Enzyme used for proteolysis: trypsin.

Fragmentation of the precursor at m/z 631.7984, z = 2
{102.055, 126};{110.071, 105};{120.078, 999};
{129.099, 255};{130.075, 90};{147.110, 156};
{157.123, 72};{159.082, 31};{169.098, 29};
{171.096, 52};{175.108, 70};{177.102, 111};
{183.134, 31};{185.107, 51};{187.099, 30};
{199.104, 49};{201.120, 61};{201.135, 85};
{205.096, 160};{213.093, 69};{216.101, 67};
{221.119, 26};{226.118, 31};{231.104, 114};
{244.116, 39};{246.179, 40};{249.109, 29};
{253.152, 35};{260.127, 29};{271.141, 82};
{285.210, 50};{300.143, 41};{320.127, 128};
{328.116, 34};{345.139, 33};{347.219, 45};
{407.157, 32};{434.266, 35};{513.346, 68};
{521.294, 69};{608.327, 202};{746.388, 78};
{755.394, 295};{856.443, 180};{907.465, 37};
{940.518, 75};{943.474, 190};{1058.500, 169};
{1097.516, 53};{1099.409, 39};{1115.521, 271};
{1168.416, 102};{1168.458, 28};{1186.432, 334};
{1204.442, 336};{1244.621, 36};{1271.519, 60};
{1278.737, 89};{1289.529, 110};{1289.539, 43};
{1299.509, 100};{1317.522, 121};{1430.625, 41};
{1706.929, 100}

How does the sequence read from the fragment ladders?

The precursor ion at m/z 631.7984 carries charge 2+, so its neutral mass is 1261.582 Da.

y series, C-terminal end first, starting from the mass of water plus a proton (19.018):
y1 147.110: +128.092 = K
y2 246.179: +99.069 = V
y4 434.266: +188.087 = tentatively S + T, order unknown
y5 521.294: +87.028 = S
y6 608.327: +87.033 = S
y7 755.394: +147.067 = F
y8 856.443: +101.049 = T
y9 943.474: +87.031 = S
y10 1058.500: +115.026 = D
y11 1115.521: +57.021 = G
Interval from the last y ion to the full peptide (MH+): 147.07 = F

b series (read from the N-terminus; start 1.007, a proton):
b2 205.096: +204.089 = tentatively F + G, order unknown
b3 320.127: +115.031 = D
b4 407.157: +87.030 = S

Result: FGDSTFSS[188.087 Da]VK, incomplete where a mass is shown.

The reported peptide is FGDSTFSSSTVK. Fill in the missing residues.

- ST: calculated 188.080, observed 188.087
The peptide's calculated mass is 1261.583 Da.

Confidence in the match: 0.99
Fragment annotation: 147.110 [y1] | 246.179 [y2] | 434.266 [y4] | 521.294 [y5] | 608.327 [y6] | 755.394 [y7] | 856.443 [y8] | 943.474 [y9] | 1058.500 [y10] | 1115.521 [y11] | 205.096 [b2] | 320.127 [b3] | 407.157 [b4] | 1097.516 [y11-H2O] | 177.102 [a2] | 120.078 [imm. F]